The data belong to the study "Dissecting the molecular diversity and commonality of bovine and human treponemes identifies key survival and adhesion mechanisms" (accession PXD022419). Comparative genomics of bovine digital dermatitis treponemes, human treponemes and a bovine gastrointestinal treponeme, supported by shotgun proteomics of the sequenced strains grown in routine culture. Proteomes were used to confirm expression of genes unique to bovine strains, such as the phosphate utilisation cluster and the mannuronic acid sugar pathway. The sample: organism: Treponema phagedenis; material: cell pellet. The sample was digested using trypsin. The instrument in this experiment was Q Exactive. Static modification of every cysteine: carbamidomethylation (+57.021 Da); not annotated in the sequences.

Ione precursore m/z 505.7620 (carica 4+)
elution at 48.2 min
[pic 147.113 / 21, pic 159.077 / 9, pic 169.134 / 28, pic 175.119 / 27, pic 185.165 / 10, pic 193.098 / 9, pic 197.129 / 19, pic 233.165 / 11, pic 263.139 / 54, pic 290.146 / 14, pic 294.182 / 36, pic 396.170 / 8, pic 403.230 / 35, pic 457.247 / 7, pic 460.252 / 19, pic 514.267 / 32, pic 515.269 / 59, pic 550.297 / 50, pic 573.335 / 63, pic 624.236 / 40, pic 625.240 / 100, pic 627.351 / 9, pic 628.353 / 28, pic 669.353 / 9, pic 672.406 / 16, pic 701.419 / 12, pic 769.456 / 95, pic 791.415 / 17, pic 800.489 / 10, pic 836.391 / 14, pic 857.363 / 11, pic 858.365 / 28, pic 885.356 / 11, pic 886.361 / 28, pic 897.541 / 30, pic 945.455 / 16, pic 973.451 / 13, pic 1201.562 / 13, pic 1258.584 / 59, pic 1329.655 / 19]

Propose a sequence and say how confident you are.
VIQHENDHLDGVLFIDR
Confidence: 99%

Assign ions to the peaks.
y(1) (175.12), a(2) (185.17), y(2) (290.15), y(3) (403.23), y(4) (550.30), b(7) (836.39), a(8) (945.46), b(8) (973.45), b(10) (1201.56), b(11) (1258.58)
Probable second peptide in the scan: DAAHDGGPYIGYFK [z=3] - y(1) (147.11), y(2) (294.18), y(3) (457.25), y(4) (514.27), b(7) (624.24), y(5) (627.35)